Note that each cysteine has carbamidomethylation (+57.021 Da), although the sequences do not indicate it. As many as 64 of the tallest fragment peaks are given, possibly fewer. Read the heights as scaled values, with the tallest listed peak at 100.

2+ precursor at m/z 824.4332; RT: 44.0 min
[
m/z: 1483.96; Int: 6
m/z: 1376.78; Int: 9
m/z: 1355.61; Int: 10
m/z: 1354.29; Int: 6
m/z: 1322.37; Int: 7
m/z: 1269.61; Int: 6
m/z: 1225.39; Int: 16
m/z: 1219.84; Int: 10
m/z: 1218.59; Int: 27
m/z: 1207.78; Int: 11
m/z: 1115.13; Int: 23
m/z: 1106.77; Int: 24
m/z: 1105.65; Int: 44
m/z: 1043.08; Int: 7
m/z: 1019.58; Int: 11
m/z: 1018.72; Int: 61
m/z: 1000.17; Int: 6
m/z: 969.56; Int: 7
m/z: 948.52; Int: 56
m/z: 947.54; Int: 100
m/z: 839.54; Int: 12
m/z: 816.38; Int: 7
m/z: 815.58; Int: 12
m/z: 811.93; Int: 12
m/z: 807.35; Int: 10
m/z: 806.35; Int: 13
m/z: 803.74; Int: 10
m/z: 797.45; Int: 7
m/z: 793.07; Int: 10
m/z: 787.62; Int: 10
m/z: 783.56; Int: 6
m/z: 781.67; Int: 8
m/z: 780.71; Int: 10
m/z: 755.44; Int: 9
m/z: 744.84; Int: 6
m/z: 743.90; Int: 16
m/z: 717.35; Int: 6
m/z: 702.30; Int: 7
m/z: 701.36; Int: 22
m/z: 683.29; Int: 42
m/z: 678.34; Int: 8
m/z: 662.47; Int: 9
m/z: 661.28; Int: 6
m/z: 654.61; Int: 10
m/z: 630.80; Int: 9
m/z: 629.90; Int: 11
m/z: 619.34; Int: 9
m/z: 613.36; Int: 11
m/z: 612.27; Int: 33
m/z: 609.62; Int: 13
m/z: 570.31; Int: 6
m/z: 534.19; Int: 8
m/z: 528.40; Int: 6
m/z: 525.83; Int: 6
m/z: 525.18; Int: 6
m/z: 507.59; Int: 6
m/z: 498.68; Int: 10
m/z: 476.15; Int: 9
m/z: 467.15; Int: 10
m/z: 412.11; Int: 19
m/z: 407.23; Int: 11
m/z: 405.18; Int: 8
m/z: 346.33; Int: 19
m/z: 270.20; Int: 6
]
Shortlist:
  GSITAISAPDGVGVEFK - very likely, 90%
Elemental formula: C73H118N18O25
Monoisotopic mass: 1646.8516 Da
Mass error: +0.2 ppm
Share of listed intensity explained: 56%
Precursor neutral mass: 1646.852 Da
Ion assignments:
- y3-H2O, 405.18
- b5-H2O, 412.11
- b6-H2O, 525.18
- b7-H2O, 612.27
- b7-H2O iso1, 613.36
- y6-NH3, 661.28
- y6, 678.34
- b8-H2O, 683.29
- b8, 701.36
- b8 iso1, 702.30
- y7-H2O, 717.35
- parent-H2O²⁺, 815.58
- y9, 947.54
- y9 iso1, 948.52
- y10, 1018.72
- y10 iso1, 1019.58
- y11, 1105.65
- y11 iso1, 1106.77
- y12, 1218.59
- b14, 1225.39

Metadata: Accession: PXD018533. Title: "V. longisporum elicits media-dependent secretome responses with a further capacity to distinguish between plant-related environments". Source organism: Verticillium longisporum. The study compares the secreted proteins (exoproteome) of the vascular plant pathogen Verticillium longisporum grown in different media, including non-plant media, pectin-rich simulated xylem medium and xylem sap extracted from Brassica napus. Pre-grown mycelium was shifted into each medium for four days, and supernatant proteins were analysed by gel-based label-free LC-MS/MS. Supernatant proteins precipitated with TCA/acetone, separated by 12% SDS-PAGE, lanes cut into ten slices, in-gel trypsin digestion; C18 PepMap nano-LC with LTQ Velos Pro MS/MS; Proteome Discoverer Sequest/Mascot search, spectral counting. Sample conditions: strain: Vl43; material: culture supernatant (exoproteome); medium: simulated xylem medium; time: 4 days in test medium after 4 days pre-culture. Peptides were produced with trypsin as the protease. Fragment spectra were generated by CID and measured on LTQ Orbitrap Velos. Fragment tolerance: 0.5 m/z.